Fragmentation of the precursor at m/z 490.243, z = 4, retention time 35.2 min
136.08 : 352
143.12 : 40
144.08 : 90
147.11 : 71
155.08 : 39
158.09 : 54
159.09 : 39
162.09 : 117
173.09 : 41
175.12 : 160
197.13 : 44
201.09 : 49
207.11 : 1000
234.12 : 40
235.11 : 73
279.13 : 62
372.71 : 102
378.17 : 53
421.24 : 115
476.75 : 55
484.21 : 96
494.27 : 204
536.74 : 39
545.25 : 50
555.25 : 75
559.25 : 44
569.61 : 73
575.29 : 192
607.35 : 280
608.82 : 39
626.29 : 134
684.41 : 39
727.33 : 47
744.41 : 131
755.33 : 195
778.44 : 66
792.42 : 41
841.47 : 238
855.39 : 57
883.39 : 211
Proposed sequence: SFPRDDAAEQPHLTAFR
Match probability: 90%
PTMs: none
Theoretical neutral mass: 1956.9442 Da
Matched intensity: 63%
Backbone bonds with an ion: 6 of 16
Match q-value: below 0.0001
From protein: 60S ribosomal protein L3 (PHATR_13361, B5Y405)
Location: 30-46
Organism: Phaeodactylum tricornutum
Precursor neutral mass: 1956.943 Da
Order not shown by the fragments: S1-F2, P3-Q10, T14-F16
Fragment annotation: y1 175.12; y4 494.27; y5 607.35; y6 744.41; y6++ 372.71; y7 841.47; y7++ 421.24; y15+++ 575.29; b10++ 559.25; y1-NH3 158.09; y8-NH3++ 476.75; y13-NH3++ 727.33; a2 207.11; int. TA-H2O 155.08; int. TA 173.09; int. AE 201.09; int. PRDD 484.21; int. PRDDA 555.25; int. PRDDAA 626.29

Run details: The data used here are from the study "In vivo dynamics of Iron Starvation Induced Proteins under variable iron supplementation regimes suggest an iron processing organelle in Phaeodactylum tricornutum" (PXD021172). organism=Phaeodactylum tricornutum. Digestion: trypsin. The data come from Q Exactive Plus.